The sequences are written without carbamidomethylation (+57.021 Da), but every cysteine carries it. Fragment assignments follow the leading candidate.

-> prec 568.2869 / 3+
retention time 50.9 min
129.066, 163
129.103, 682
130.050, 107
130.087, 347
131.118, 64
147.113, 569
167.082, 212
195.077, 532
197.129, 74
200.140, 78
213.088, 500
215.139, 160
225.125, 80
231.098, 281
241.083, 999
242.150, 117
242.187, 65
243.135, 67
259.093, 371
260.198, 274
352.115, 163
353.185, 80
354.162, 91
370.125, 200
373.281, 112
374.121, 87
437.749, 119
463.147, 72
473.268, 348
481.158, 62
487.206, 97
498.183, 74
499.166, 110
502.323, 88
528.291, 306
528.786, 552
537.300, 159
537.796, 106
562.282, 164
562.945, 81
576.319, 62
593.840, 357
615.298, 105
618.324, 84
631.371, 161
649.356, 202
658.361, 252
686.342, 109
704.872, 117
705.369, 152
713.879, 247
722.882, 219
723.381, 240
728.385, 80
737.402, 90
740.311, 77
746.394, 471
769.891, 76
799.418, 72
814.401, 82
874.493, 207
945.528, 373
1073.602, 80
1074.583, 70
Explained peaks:
| m/z | ion |
|---|---|
| 129.103 | y1-H2O |
| 130.087 | y1-NH3 |
| 147.113 | y1 |
| 200.140 | internal AK |
| 215.139 | internal EL-CO |
| 225.125 | internal EL-H2O |
| 231.098 | a2 |
| 241.083 | b2-H2O |
| 242.150 | internal LQ |
| 242.187 | y2-H2O |
| 243.135 | internal EL |
| 259.093 | b2 |
| 260.198 | y2 |
| 370.125 | b3-H2O |
| 373.281 | y3 |
| 374.121 | internal DEE |
| 437.749 | y7++ |
| 473.268 | y8++ |
| 487.206 | internal DEEL |
| 499.166 | b4-H2O |
| 502.323 | y4 |
| 528.291 | y9-H2O++ |
| 528.786 | y9-NH3++ |
| 537.300 | y9++ |
| 562.282 | p-H2O+++ |
| 593.840 | y10++ |
| 631.371 | y5 |
| 649.356 | y11-H2O++ |
| 658.361 | y11++ |
| 713.879 | y12-H2O++ |
| 722.882 | y12++ |
| 723.381 | y12++ isotope |
| 728.385 | y6-H2O |
| 740.311 | b6-H2O |
| 746.394 | y6 |
| 874.493 | y7 |
| 945.528 | y8 |
Potential peptides:
1. Q(+0.98)EEELQAKDEELLK	95%
Molecular formula: C72H119N17O30
Monoisotopic mass: 1701.8309 Da
Cleavages seen: 12 of 13
Neutral mass: 1701.839 Da
Stretches of unproven order: Q1-E2

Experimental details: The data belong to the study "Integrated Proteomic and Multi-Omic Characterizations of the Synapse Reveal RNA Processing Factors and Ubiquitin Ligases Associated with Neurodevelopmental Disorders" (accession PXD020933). Species listed for the study: Homo sapiens and Mus musculus. The study maps the composition of the excitatory synapse by proteomics of postsynaptic density (PSD) preparations from human iPSC-derived induced neurons and third-trimester fetal human cortex. It also maps the interactors of the neurodevelopmental disorder proteins CUL3 and DDX3X by immunoprecipitation from adult mouse cortex, with IgG as control. Conditions of this sample: material: cortex; genotype: wild type; treatment: immunoprecipitation with anti-CUL3; time: adult; extract: immunoprecipitate. Digestion enzyme: trypsin. Setup: Q Exactive, HCD.